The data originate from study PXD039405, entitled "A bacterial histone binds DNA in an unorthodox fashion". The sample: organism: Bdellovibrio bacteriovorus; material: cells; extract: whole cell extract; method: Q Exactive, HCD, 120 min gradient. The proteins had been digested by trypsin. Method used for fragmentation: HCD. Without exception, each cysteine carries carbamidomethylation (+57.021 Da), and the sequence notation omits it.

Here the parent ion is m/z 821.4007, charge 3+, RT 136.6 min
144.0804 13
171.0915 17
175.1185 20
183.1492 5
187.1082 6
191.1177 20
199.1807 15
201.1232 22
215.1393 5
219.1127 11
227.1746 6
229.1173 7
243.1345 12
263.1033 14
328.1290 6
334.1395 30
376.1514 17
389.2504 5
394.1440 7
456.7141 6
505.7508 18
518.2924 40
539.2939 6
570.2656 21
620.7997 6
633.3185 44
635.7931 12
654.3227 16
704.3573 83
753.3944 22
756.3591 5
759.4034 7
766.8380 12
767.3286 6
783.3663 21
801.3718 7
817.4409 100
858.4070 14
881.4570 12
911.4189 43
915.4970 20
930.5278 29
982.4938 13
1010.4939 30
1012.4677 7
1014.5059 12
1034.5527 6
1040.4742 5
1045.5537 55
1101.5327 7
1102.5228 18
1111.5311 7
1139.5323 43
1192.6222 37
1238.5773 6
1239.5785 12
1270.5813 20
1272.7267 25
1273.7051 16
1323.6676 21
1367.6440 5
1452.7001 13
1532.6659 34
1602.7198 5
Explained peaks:
mz,ion
175.1185,y1
389.2504,y3
518.2924,y4
633.3185,y5
704.3573,y6
817.4409,y7
930.5278,y8
1045.5537,y9
1192.6222,y10
1323.6676,y11
1452.7001,y12
539.2939,b5
654.3227,b6
783.3663,b7
911.4189,b8
1010.4939,b9
505.7508,b9^2
1139.5323,b10
570.2656,b10^2
1270.5813,b11
635.7931,b11^2
1532.6659,b13
766.8380,b13^2
982.4938,a9
1111.5311,a10
199.1807,II-CO internal
201.1232,ID-CO internal
215.1393,LT internal
227.1746,II internal
229.1173,ID internal
243.1345,EL internal
263.1033,FD internal
394.1440,MFD internal
Likeliest peptide: GRPIDDEQVEMFDIIADELTR
Reliability: very high
Elemental formula: C105H168N28O38S; Monoisotopic mass: 2461.1795 Da; Precursor error: +0.3 ppm; Matched intensity: 70%; Bonds covered: 15 of 20; Organism: Bdellovibrio bacteriovorus; Stretches of unproven order: G1-D5, L19-T20